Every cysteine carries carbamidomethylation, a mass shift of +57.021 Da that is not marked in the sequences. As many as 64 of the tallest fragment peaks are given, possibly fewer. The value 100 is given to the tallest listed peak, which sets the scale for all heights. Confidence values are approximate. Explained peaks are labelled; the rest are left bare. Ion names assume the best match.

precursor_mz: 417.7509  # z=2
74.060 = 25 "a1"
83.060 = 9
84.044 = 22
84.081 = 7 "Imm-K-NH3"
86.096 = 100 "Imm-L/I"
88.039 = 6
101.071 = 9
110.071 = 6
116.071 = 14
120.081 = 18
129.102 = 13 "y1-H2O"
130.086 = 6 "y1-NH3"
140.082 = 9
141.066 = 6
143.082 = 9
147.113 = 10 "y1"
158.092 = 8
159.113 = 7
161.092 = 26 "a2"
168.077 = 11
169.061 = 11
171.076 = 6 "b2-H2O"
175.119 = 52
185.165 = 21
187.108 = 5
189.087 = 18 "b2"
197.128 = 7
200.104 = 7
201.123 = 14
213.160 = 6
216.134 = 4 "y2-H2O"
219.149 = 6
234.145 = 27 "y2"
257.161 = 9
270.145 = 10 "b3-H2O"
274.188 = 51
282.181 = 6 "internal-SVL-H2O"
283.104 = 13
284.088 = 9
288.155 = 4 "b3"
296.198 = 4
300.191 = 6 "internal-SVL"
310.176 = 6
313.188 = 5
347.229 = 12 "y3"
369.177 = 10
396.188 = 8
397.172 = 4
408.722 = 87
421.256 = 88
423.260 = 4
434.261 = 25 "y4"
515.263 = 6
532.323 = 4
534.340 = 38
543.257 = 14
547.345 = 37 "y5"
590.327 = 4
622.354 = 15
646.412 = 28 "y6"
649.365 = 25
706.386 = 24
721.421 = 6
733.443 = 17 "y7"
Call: TSVLSLSK (secure, 99%)
Calculated monoisotopic mass: 833.4858 Da | Intensity explained: 36% | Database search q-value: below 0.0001 | Source protein: Myosin-B/C (O00936) | Location: 440-447 | Taxon: Toxoplasma gondii | Observed mass: 833.487 Da | Order not shown by the fragments: none
Likely interfering peptide: QGDLFVR (2+), giving y1 175.119, y2 274.188, y3 421.256, y4 534.340, y5 649.365, y6 706.386

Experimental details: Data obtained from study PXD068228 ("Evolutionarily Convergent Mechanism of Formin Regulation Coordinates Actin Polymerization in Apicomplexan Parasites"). Organism of origin: Toxoplasma gondii ME49. Experimental condition: strain: ME49; extract: in-gel tryptic digest. Peptides were generated by digestion with trypsin. Acquisition instrument: Orbitrap Eclipse.